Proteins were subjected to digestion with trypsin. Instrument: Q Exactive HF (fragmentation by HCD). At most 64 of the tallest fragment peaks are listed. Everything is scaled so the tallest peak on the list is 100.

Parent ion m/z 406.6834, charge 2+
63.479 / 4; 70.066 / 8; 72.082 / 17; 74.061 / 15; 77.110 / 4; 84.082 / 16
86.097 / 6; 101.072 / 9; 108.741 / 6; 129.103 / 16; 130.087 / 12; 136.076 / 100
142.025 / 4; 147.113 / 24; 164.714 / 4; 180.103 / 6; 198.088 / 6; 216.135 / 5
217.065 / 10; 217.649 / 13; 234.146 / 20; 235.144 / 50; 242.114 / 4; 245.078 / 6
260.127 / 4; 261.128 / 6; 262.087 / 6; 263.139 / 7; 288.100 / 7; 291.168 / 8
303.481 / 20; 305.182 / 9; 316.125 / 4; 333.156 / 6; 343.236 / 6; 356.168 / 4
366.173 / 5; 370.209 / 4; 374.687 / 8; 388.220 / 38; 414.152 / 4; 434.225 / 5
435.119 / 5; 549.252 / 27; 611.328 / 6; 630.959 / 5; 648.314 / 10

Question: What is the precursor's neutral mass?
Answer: 811.352 Da, from (m/z − 1.00728) × 2.

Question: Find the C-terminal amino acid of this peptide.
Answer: K, lysine.

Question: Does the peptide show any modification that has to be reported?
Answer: Yes. To report: oxidation on M1.

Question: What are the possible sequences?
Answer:
1. M[+15.9949]NYPGSK - firm

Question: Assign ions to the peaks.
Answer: imm(P) at 70.07, imm(K-NH3) at 84.08, y1-H2O+ at 129.10, y1-NH3+ at 130.09, imm(Y) at 136.08, y1+ at 147.11, b2-CH4SO+ at 198.09, y2-H2O+ at 216.14, y2+ at 234.15, internal PGS at 242.11, b2+ at 262.09, y3+ at 291.17, y4-H2O+ at 370.21, parent-CH4SO++ at 374.69, y4+ at 388.22

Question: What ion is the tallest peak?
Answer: m/z 136.076 = imm(Y); the immonium ion of tyrosine.

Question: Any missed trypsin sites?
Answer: Count: 0.